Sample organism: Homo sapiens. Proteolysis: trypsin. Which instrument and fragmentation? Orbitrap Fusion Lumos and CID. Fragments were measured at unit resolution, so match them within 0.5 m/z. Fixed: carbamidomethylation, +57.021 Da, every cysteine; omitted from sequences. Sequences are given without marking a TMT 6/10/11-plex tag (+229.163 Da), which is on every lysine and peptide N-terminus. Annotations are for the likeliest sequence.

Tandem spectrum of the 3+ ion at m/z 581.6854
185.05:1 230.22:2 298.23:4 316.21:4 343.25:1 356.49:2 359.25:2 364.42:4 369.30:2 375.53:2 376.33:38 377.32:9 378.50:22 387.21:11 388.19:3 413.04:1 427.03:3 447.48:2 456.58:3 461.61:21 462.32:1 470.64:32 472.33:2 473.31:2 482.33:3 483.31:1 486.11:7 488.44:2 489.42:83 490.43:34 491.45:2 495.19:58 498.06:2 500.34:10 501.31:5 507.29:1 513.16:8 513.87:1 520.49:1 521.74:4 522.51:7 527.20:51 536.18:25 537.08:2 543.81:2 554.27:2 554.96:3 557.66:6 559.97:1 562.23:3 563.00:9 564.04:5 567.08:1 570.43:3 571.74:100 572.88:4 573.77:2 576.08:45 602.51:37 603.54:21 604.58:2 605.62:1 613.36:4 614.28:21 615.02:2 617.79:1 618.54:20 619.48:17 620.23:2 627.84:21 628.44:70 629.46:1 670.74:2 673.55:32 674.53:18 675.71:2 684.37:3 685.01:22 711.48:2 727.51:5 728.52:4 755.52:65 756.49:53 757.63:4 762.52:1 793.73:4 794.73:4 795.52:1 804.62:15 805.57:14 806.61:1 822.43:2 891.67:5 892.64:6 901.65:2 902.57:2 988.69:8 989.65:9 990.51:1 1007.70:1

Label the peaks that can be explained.
y1+	376.33
y1+ isotope	377.32
b4++	378.50
b5++	427.03
b6++	470.64
y2+	489.42
y7++	495.19
b7++	536.18
b8++	571.74
parent-H2O+++	576.08
y3+	602.51
b3+ or y9-H2O++	618.54
b9++ or y9++	627.84
y4+	673.55
b10++	684.37
a4+	727.51
b4+	755.52
y5+	804.62
y6+	891.67
y7+	988.69

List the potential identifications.
LFQHPSMAIIK
Certainty: near certain

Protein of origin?
DnaJ homolog subfamily C member 13 (DNAJC13, O75165), residues 569 to 579.

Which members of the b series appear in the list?
b4, b5, b6, b7, b8 and b10.

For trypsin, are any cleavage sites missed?
Missed cleavages: none.